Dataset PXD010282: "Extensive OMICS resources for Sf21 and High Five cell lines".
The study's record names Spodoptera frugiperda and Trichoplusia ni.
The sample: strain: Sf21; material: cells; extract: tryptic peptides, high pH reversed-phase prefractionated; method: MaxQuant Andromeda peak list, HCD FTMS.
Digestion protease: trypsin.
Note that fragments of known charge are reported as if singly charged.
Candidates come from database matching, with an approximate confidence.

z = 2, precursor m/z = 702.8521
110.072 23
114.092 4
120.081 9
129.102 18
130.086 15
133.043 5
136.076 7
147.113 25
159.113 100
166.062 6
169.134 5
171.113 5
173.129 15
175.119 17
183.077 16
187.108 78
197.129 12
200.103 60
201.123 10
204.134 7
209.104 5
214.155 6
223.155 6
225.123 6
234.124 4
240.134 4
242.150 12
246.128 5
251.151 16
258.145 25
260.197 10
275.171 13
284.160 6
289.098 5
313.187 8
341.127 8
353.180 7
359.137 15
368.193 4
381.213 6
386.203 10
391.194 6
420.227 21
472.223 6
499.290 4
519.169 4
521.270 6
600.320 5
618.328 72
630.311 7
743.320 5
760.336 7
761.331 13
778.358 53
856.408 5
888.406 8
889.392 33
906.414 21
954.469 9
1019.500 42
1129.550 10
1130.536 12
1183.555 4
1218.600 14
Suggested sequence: SVAQLQC(cam)PTC(cam)IK
Match probability: 99%
Also possible: none in contention
Modified residues: carbamidomethylation on C7 and carbamidomethylation on C10; Monoisotopic mass: 1403.6901 Da; Cleavages seen: 10 of 11; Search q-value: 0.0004; Measured neutral mass: 1403.690 Da
Peak identities:
147.11,y1
260.20,y2
420.23,y3
521.27,y4
618.33,y5
778.36,y6
906.41,y7
1019.50,y8
1218.60,y10
187.11,b2
258.15,b3
386.20,b4
499.29,b5
129.10,y1-H2O
130.09,y1-NH3
600.32,y5-H2O
761.33,y6-NH3
888.41,y7-H2O
889.39,y7-NH3
1129.55,y9-H2O
1130.54,y9-NH3
240.13,b3-H2O
368.19,b4-H2O
159.11,a2
171.11,VA internal
200.10,AQ internal
214.16,QL-CO internal
242.15,QL internal
289.10,QC(cam) internal
313.19,AQL internal
341.13,C(cam)PT-H2O internal
359.14,C(cam)PT internal
472.22,PTC(cam)I internal
519.17,C(cam)PTC(cam) internal
133.04,immonium C(cam)